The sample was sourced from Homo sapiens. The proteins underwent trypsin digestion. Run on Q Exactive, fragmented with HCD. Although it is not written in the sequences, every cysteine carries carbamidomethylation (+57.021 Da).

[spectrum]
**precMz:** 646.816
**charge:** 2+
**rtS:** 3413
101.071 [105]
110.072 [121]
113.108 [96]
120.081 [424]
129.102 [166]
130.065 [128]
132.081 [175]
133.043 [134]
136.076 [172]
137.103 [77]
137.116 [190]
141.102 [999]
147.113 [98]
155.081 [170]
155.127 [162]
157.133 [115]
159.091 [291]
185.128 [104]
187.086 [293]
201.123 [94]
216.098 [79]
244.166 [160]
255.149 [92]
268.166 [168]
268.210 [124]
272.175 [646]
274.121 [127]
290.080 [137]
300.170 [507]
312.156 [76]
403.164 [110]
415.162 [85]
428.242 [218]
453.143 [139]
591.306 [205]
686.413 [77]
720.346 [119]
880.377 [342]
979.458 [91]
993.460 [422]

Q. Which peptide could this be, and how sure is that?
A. LWLCEYCLK(+8)
Confidence in the match: very strong, 99%
Other contenders: -

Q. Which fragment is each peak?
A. {"133.043": "C(cam) immonium", "136.076": "Y immonium", "137.116": "y1-H2O", "155.127": "y1", "159.091": "W immonium", "268.210": "y2", "272.175": "a2", "300.170": "b2", "403.164": "int(LCE)", "428.242": "y3", "453.143": "int(CEY)", "591.306": "y4", "720.346": "y5", "880.377": "y6", "993.460": "y7"}

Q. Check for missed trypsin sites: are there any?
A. Zero.

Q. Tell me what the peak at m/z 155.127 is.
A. The ion observed at m/z 155.127 is y1. It represents the last residue (K), charge 1+.